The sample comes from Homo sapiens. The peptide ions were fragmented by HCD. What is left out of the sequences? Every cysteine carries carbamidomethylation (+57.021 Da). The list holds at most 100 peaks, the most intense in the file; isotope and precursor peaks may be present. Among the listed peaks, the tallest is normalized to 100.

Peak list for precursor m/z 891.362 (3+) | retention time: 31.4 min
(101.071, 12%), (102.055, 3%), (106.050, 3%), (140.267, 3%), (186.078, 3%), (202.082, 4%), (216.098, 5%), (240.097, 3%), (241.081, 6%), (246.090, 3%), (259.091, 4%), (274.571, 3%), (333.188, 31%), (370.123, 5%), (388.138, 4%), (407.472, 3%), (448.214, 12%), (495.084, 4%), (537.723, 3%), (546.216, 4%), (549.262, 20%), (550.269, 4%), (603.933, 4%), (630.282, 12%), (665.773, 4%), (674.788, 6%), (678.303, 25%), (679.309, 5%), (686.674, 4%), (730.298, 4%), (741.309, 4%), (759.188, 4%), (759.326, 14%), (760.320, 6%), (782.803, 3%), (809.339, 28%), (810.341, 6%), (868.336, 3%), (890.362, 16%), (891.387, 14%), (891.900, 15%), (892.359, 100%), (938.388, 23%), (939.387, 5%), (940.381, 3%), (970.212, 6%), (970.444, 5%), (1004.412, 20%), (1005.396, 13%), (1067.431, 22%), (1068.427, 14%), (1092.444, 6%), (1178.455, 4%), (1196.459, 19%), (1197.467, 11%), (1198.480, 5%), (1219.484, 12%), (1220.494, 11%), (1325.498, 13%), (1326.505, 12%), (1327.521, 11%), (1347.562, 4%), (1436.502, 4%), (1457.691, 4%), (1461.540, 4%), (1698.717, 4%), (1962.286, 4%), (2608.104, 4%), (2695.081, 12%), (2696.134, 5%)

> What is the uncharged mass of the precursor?
It is 2671.064 Da, since (m/z − 1.00728) × 3 gives that value.

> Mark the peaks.
106.050  y1
333.188  y3
448.214  y4
549.262  y5
678.303  y6
809.339  y7
938.388  y8
1067.431  y9
1196.459  y10
1325.498  y11
630.282  b5
759.326  b6
1004.412  b8
546.216  b9^2
1219.484  b10
1347.562  b11
216.098  y4-NH3^2
1178.455  y10-H2O
782.803  y13-NH3^2
741.309  b6-H2O
665.773  b11-NH3^2
730.298  b12-NH3^2
102.055  a1
202.082  int NS
241.081  int EE-H2O
246.090  int MN
259.091  int EE
101.071  Imm-Q
550.269  y5 M+1
679.309  y6 M+1
810.341  y7 M+1
939.387  y8 M+1
1068.427  y9 M+1
1197.467  y10 M+1
1198.480  y10 M+2
1220.494  b10 M+1
1326.505  y11 M+1

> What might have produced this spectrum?
ESRQEEMNSQQEEEEMETDARS
Confidence in the match: 99%
Other contenders: none close